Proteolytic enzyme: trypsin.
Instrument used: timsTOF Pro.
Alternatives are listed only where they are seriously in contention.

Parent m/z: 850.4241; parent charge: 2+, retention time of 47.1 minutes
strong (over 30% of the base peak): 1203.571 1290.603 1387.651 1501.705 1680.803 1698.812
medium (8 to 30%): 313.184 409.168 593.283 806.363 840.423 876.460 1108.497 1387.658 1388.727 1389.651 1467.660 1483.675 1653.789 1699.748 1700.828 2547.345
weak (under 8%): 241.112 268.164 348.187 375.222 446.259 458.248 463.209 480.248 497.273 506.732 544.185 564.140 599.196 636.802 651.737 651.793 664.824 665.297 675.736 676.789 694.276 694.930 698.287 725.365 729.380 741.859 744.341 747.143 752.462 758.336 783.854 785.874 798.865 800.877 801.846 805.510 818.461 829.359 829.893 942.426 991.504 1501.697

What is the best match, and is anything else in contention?
VVNPSPDDTDTLAIDK
Confidence in the match: near certain, 99%

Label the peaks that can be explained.
y14 1501.705
y11 1203.571
y12 1290.603
y14-H2O 1483.675
b3 313.184
y8 876.460
b8-H2O 806.363
y11-H2O²⁺ 593.283
y13 1387.658
b5-NH3 480.248
y4 446.259
b5 497.273
y12-H2O²⁺ 636.802
y9 991.504
y3 375.222
y15²⁺ 800.877
int(PDDTD) 544.185

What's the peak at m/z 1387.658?
That's y13 at m/z 1387.658, in other words the last 13 residues (PSPDDTDTLAIDK), charge 1+.